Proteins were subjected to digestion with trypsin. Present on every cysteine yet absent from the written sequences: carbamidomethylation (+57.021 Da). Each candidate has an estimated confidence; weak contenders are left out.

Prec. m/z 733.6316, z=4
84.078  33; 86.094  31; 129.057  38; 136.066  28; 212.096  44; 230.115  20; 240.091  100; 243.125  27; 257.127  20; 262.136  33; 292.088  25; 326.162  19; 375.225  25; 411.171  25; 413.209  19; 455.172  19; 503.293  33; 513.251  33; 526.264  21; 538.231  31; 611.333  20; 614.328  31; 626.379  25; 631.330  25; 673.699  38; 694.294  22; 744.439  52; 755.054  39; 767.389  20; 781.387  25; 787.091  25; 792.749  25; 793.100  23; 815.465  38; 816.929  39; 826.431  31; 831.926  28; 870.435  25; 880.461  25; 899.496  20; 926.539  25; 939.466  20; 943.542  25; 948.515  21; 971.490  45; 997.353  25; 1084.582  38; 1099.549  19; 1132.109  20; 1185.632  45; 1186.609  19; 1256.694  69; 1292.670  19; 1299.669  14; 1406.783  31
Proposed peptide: [-17.0265]-QQSQTLEDLRNEIHANQQAIQQLDK
Posterior probability: 0.99
Elemental formula: C122H199N39O45
Theoretical neutral mass: 2930.4482 Da
Precursor mass error: +16.7 ppm
Intensity explained: 51%
Bonds covered: 14 of 24
Precursor neutral mass: 2930.497 Da
Order not fixed by the main ion series: Q1-Q2, S3-Q4, E7-D8, L9-H14, N16-Q17, D24-K25
Assigned peaks: 262.14 y2, 375.23 y3, 503.29 y4, 631.33 y5, 744.44 y6, 815.47 y7, 943.54 y8, 1185.63 y10, 1256.69 y11, 673.70 y17^3+, 1132.11 y19^2+, 755.05 y19^3+, 792.75 y20^3+, 826.43 y21^3+, 240.09 b2, 455.17 b4, 614.33 y5-NH3, 538.23 b5-H2O, 212.10 a2, 230.12 QT internal, 257.13 QQ internal, 84.08 K-NH3 immonium, 86.09 L/I immonium